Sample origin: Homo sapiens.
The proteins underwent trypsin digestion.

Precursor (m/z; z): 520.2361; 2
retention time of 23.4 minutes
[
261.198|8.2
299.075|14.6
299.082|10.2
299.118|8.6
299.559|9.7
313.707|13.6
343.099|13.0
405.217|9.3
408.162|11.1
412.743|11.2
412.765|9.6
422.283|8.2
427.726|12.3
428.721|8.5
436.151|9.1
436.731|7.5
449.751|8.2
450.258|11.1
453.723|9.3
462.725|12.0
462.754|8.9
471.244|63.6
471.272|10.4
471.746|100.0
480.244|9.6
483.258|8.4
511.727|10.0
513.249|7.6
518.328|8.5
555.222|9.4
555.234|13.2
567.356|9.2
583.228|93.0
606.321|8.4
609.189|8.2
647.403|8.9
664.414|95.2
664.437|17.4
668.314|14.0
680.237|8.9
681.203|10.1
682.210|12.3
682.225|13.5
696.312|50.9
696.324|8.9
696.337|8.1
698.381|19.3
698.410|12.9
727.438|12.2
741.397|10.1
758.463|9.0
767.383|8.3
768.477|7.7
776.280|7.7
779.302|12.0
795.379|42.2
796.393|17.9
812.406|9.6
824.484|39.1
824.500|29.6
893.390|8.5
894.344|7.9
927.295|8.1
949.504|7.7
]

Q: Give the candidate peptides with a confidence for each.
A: S[+79.9663]NDHFIVK, probability 99%

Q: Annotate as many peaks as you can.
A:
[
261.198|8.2 [n/a]
299.075|14.6 [n/a]
299.082|10.2 [n/a]
299.118|8.6 [n/a]
299.559|9.7 [n/a]
313.707|13.6 [n/a]
343.099|13.0 [n/a]
405.217|9.3 [n/a]
408.162|11.1 [n/a]
412.743|11.2 [n/a]
412.765|9.6 [n/a]
422.283|8.2 [n/a]
427.726|12.3 [y7-18(2+)]
428.721|8.5 [n/a]
436.151|9.1 [b4-98]
436.731|7.5 [y7(2+)]
449.751|8.2 [n/a]
450.258|11.1 [n/a]
453.723|9.3 [n/a]
462.725|12.0 [n/a]
462.754|8.9 [n/a]
471.244|63.6 [parent-98(2+)]
471.272|10.4 [n/a]
471.746|100.0 [n/a]
480.244|9.6 [n/a]
483.258|8.4 [n/a]
511.727|10.0 [parent-17(2+)]
513.249|7.6 [int(DHFI)]
518.328|8.5 [n/a]
555.222|9.4 [n/a]
555.234|13.2 [n/a]
567.356|9.2 [n/a]
583.228|93.0 [b5-98]
606.321|8.4 [n/a]
609.189|8.2 [n/a]
647.403|8.9 [n/a]
664.414|95.2 [n/a]
664.437|17.4 [n/a]
668.314|14.0 [n/a]
680.237|8.9 [n/a]
681.203|10.1 [b5]
682.210|12.3 [n/a]
682.225|13.5 [n/a]
696.312|50.9 [b6-98]
696.324|8.9 [n/a]
696.337|8.1 [n/a]
698.381|19.3 [n/a]
698.410|12.9 [n/a]
727.438|12.2 [n/a]
741.397|10.1 [y6-17]
758.463|9.0 [n/a]
767.383|8.3 [n/a]
768.477|7.7 [n/a]
776.280|7.7 [b6-18]
779.302|12.0 [n/a]
795.379|42.2 [b7-98]
796.393|17.9 [n/a]
812.406|9.6 [n/a]
824.484|39.1 [n/a]
824.500|29.6 [n/a]
893.390|8.5 [n/a]
894.344|7.9 [n/a]
927.295|8.1 [n/a]
949.504|7.7 [n/a]
]

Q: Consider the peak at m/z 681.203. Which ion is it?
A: The peak at m/z 681.203 is assigned to b5, which represents the first 5 residues (SNDHF), charge 1+.

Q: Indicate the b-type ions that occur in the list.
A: b5.